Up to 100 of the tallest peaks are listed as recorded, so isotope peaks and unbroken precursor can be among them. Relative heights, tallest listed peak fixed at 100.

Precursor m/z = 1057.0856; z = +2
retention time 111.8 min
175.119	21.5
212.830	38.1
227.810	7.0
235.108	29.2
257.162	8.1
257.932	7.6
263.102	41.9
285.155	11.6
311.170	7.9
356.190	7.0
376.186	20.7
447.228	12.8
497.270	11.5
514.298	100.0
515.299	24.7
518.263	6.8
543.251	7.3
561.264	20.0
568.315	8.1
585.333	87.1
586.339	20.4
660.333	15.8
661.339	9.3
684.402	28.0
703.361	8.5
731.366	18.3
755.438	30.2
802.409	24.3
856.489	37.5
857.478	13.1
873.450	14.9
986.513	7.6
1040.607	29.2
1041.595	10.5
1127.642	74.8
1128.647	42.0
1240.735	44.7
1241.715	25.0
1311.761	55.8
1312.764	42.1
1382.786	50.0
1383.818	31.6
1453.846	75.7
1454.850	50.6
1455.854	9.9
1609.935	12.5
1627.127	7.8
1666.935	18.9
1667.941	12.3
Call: DFLAGGVAAAISK(+56.03)TAVAPIER, 90%
Chemical formula: C95H157N25O29 | Theoretical neutral mass: 2112.1579 Da | Mass error: -0.6 ppm | Backbone bonds with an ion: 17 of 20 | Protein match: ADP/ATP translocase 2 (Slc25a5, P51881) | Location: 11-31 | Organism: Mus musculus | Observed mass: 2112.157 Da
Fragment matches: 175.12 y1, 235.11 a2, 263.10 b2, 285.16 internal AGGV, 376.19 b3, 447.23 b4, 497.27 y4-NH3, 514.30 y4, 515.30 y4 iso1, 543.25 b6-H2O, 561.26 b6, 568.32 y5-NH3, 585.33 y5, 586.34 y5 iso1, 660.33 b7, 661.34 b7 iso1, 684.40 y6, 731.37 b8, 755.44 y7, 802.41 b9, 856.49 y8, 873.45 b10, 986.51 b11, 1040.61 y9, 1127.64 y10, 1128.65 y10 iso1, 1240.74 y11, 1311.76 y12, 1312.76 y12 iso1, 1382.79 y13, 1453.85 y14, 1454.85 y14 iso1, 1455.85 y14 iso2, 1609.94 y16, 1666.94 y17, 1667.94 y17 iso1

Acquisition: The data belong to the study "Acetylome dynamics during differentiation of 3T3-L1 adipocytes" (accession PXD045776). The sample comes from Mus musculus. Sample conditions: strain: 3T3-L1; material: differentiating adipocyte cells; extract: acetyl-lysine peptide immunoaffinity enrichment. The peptides come from proteins digested with trypsin. The mass spectrometer used for acquisition was Q Exactive HF.